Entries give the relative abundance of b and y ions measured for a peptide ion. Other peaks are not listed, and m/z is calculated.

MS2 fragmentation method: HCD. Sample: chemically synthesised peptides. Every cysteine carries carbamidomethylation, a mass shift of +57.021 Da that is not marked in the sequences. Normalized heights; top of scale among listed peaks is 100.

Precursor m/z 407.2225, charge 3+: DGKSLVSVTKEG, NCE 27
267.150	7	y5^2
301.151	7	b3
310.666	4	y6^2
333.177	27	y3
344.187	4	b7^2
360.200	3	y7^2
388.183	11	b4
434.225	93	y4
501.267	100	b5
533.293	24	y5
600.335	29	b6
620.325	75	y6
687.367	16	b7

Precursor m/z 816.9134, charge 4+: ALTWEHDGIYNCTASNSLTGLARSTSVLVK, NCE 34
147.113	51	y1
185.128	45	b2
246.181	59	y2
286.176	19	b3
359.265	30	y3
458.334	6	y4
545.366	3	y5
565.848	11	y11^2
601.298	3	b5
616.372	19	y12^2
650.801	5	b11^2
672.914	18	y13^2
716.430	26	y14^2
730.817	7	b12^2
733.445	4	y7
773.452	33	y15^2
816.968	100	y16^2
852.486	84	y17^2
903.010	50	y18^2
910.405	39	b8
960.584	8	y9
983.025	19	y19^2
1023.489	65	b9
1027.508	7	y28^3
1040.047	13	y20^2
1121.578	5	y21^2
1130.689	10	y11
1186.553	21	b10
1231.737	13	y12
1264.145	3	y24^2
1300.596	13	b11
1344.821	3	y13
1431.853	4	y14

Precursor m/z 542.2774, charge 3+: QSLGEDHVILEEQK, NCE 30
147.113	16	y1
216.098	7	b2
275.171	18	y2
323.674	1	y5^2
329.182	2	b3
384.170	3	b7^2
386.203	9	b4
404.214	9	y3
433.704	1	b8^2
498.280	10	y8^2
515.246	4	b5
533.257	20	y4
546.788	3	b10^2
555.793	16	y9^2
611.309	8	b11^2
620.314	8	y10^2
646.341	36	y5
648.825	100	y11^2
705.367	21	y12^2
748.883	11	y13^2
759.425	50	y6
767.332	1	b7
858.493	17	y7
995.552	1	y8
1110.579	1	y9

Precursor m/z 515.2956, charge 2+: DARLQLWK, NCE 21
147.113	18	y1
333.192	13	y2
343.172	2	b3
349.203	1	b6^2
422.264	1	y6^2
442.243	8	b7^2
446.276	4	y3
457.782	100	y7^2
574.335	1	y4
584.315	6	b5
687.419	1	y5
697.399	27	b6
883.478	26	b7

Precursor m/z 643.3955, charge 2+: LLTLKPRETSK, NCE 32
147.113	34	y1
227.175	42	b2
234.145	7	y2
328.223	23	b3
530.311	62	y9^2
586.854	33	y10^2
717.389	100	y6
845.484	38	y7
958.568	27	y8
1059.616	44	y9